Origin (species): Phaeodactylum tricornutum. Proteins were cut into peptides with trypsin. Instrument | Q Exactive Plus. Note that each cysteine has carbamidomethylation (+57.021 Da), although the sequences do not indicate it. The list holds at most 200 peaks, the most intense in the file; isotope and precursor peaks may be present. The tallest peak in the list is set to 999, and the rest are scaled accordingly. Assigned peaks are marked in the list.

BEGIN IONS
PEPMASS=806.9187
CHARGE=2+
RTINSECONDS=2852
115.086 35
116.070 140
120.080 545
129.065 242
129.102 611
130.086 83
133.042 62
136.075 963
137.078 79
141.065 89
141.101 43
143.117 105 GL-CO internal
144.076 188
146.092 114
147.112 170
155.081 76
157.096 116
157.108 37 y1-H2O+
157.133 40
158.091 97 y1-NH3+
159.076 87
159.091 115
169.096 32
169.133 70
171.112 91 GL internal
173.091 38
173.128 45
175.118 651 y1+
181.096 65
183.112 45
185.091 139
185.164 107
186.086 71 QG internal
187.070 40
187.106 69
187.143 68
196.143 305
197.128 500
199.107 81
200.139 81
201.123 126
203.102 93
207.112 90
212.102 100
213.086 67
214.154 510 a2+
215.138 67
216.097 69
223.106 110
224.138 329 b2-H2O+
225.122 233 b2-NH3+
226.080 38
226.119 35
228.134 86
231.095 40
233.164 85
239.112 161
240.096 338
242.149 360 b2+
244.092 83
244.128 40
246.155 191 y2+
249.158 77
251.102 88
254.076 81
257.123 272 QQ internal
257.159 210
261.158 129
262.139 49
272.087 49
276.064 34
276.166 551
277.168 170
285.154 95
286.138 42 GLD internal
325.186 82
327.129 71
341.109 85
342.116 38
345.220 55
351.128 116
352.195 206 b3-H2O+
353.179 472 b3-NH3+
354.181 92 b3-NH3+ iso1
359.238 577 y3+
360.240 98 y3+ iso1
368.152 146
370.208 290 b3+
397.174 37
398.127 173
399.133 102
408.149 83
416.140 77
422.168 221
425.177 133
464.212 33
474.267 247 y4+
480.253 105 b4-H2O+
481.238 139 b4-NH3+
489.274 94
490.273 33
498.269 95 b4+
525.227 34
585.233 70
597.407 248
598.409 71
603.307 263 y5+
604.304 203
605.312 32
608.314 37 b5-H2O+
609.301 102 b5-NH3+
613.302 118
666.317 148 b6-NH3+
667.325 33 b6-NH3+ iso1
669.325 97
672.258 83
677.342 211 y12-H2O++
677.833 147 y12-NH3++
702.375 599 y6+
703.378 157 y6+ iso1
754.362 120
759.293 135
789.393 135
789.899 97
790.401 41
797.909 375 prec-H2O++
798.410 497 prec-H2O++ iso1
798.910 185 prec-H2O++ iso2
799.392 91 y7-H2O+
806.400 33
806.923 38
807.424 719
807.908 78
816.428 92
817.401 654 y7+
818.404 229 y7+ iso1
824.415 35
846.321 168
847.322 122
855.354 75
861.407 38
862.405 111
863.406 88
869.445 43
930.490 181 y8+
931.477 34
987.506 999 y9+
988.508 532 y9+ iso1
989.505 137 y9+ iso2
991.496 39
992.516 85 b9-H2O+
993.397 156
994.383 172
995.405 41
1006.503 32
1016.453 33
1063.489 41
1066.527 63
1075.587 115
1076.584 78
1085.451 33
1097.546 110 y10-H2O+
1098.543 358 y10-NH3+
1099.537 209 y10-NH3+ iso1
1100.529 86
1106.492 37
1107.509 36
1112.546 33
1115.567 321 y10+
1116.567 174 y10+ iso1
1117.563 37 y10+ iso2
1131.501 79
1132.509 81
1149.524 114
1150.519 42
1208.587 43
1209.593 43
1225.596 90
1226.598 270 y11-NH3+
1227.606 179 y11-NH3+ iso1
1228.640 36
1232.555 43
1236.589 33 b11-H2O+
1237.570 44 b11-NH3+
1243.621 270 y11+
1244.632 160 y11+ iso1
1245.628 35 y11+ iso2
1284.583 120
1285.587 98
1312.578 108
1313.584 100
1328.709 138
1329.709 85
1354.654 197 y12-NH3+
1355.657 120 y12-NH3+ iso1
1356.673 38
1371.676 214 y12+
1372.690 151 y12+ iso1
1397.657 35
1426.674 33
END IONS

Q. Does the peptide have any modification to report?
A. Nope.

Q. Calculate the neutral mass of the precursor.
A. By the relation M = (m/z − 1.00728) × 2, M is 1611.823 Da.

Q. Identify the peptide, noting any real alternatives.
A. QLQQQGLDVEDLAR
How sure: 0.99

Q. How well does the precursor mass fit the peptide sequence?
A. The calculated m/z is 806.9181, so the error is +0.7 ppm.